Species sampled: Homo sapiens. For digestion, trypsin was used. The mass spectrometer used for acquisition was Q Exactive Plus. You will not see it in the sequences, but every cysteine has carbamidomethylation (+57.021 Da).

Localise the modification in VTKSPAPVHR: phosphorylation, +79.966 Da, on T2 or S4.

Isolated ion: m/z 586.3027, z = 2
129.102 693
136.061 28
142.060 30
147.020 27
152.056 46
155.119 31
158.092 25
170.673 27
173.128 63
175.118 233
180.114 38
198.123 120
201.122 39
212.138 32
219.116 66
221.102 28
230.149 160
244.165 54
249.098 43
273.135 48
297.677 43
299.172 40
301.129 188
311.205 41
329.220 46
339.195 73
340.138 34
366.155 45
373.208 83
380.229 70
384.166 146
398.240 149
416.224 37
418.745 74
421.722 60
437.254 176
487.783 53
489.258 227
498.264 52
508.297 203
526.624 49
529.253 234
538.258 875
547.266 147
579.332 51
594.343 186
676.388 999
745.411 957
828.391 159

The modification is on S4: VTKS(ph)PAPVHR. The ion evidence from b(2) at 201.122 and b(3) at 329.220 matches a modified S4 and not a modification on T2.

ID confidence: 0.99
Fragment annotation: 676.39 [y(6)], 745.41 [y(7)-H3PO4], 175.12 [y(1)], 508.30 [y(4)], 437.25 [y(8)-H3PO4 2+], 230.15 [internal-TK], 398.24 [b(4)-H3PO4], 373.21 [y(7)-H3PO4 2+], 173.13 [a(2)], 487.78 [y(9)-H3PO4 2+], 579.33 [y(5)], 329.22 [b(3)], 311.21 [b(3)-H2O], 201.12 [b(2)], 212.14 [internal-TK-H2O], 158.09 [y(1)-NH3]